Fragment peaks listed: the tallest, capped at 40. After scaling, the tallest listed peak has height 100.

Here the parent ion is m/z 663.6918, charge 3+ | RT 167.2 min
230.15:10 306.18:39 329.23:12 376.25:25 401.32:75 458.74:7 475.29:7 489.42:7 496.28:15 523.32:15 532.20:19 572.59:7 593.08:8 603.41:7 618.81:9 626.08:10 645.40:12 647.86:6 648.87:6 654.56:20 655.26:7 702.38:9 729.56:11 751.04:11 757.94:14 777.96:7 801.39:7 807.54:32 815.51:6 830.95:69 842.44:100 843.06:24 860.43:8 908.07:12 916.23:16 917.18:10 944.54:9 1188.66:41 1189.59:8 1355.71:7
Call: (tmt)-VPLYLEEDIRPEMR - near certain, 99%
Modified residues: a TMT 6/10/11-plex tag on the N-terminus
Intensity explained: 62%
Source protein: Acyl-CoA desaturase 1 (Scd1, P07308)
Residues: 37-50
Species: Rattus norvegicus
Neutral mass: 1988.054 Da
Stretches of unproven order: P2-Y4, I9-R10
Fragment ions:
230.15 10 ?
306.18 39 y2+
329.23 12 b1+
376.25 25 ?
401.32 75 y6++
458.74 7 y7++
475.29 7 ?
489.42 7 ?
496.28 15 ?
523.32 15 y8++
532.20 19 y4+
572.59 7 ?
593.08 8 ?
603.41 7 ?
618.81 9 ?
626.08 10 ?
645.40 12 ?
647.86 6 ?
648.87 6 ?
654.56 20 ?
655.26 7 ?
702.38 9 b4+
729.56 11 b10++
751.04 11 ?
757.94 14 ?
777.96 7 b11++
801.39 7 y6+
807.54 32 ?
815.51 6 b5+
830.95 69 y13++
842.44 100 b12++
843.06 24 ?
860.43 8 ?
908.07 12 b13++
916.23 16 ?
917.18 10 ?
944.54 9 b6+
1188.66 41 b8+
1189.59 8 b8+ M+1
1355.71 7 ?

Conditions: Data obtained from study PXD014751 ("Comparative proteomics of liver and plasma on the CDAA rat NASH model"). Biological source: Rattus norvegicus. Recorded for this sample: strain: Han Wistar (RjHan:WI); time: 12 weeks on diet; diet: CDAA and CSAA animals mixed in one TMT plex. enzyme=trypsin. MS instrument: Orbitrap Fusion Lumos | fragmentation: CID. Low-resolution MS/MS; allow 0.5 m/z on fragment masses.